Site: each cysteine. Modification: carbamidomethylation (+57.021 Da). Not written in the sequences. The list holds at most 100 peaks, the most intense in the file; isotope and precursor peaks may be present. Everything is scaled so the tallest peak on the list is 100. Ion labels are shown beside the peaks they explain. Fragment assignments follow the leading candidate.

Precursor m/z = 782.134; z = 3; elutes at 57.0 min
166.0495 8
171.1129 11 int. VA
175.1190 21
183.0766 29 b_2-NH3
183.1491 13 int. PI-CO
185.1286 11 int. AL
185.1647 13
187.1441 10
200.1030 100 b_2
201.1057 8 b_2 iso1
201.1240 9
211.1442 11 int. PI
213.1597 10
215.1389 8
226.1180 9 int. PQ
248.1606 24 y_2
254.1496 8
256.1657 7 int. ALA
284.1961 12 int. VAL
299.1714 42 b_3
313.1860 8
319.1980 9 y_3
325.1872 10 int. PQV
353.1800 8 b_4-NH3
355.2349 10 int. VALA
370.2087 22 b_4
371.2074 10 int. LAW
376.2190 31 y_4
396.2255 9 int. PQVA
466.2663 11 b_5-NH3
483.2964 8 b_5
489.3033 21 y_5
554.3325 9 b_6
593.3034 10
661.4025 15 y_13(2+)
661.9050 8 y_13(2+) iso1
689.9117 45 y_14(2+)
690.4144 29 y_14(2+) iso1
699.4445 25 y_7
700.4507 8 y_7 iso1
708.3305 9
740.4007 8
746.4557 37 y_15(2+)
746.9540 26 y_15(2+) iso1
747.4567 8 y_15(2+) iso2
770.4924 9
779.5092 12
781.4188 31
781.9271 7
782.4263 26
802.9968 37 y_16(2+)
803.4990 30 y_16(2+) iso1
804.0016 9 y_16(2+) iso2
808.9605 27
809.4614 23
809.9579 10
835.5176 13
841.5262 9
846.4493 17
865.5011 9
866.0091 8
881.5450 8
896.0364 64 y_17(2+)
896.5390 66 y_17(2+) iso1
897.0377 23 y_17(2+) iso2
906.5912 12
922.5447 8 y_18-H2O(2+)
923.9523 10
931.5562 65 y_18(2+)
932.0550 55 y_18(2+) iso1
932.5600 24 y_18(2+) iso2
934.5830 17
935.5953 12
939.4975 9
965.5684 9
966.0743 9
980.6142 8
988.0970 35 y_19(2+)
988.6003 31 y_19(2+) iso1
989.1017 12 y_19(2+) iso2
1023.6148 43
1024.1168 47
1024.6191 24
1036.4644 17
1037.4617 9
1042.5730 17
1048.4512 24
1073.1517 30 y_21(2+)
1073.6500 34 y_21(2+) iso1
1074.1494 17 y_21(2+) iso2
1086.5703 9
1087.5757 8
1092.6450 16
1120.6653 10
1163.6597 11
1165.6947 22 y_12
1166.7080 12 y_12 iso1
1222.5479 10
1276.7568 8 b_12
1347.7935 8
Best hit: AQVALAWLLGRPQVAAPIIGATK
Confidence in the match: very high, 99%
Calculated mass: 2343.3791 Da; Matched intensity: 65%; Backbone bonds with an ion: 16 of 22; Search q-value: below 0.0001; Neutral mass: 2343.380 Da
Further peaks fit a co-eluting peptide: VLRPGGAIAVWWNDVDAAEFR, 3+, precursor 781.41. Ions: y_1 175.1190, b_2 213.1597, y_5 593.3034, y_6 708.3305, b_9 835.5176, b_10 934.5830, y_9 1036.4644, b_11 1120.6653, y_10 1222.5479

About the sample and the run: The sample derives from Frankia alni ACN14a. Sample details: strain: ACN14a. Proteolytic enzyme: trypsin. Acquisition instrument: Q Exactive.